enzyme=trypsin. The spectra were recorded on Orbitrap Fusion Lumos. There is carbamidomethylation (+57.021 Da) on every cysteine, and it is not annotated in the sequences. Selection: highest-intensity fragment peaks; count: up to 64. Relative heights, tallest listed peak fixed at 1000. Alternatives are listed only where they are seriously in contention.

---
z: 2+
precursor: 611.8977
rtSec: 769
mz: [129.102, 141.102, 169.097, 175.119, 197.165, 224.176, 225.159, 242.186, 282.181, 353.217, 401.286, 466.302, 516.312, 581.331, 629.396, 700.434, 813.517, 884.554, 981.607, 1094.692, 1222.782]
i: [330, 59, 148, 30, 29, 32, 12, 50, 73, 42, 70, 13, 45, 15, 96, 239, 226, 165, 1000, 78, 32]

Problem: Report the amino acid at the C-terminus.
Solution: It is arginine (R).

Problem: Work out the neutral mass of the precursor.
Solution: The m/z less the proton mass (1.00728), all multiplied by 2, is 1221.781 Da.

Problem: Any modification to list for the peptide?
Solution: No, none to report.

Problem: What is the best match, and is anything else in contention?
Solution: KLPAIALDLLR
Match confidence: 99%

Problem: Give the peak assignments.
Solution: 141.102 is int. PA-28, 169.097 is int. PA, 175.119 is y1, 224.176 is b2-18, 225.159 is b2-17, 242.186 is b2, 282.181 is int. LPA, 353.217 is int. PAIA, 401.286 is y3, 466.302 is int. PAIAL, 516.312 is y4, 581.331 is int. PAIALD, 629.396 is y5, 700.434 is y6, 813.517 is y7, 884.554 is y8, 981.607 is y9, 1094.692 is y10, 1222.782 is precursor

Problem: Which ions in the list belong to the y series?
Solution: y1, y3, y4, y5, y6, y7, y8, y9 and y10.

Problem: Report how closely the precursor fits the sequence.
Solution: The deviation from the calculated m/z of 611.8977 is 0.0 ppm.

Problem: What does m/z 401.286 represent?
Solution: The ion y3 gives the peak at m/z 401.286; it corresponds to the last 3 residues (LLR), charge 1+.

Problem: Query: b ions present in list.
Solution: b2.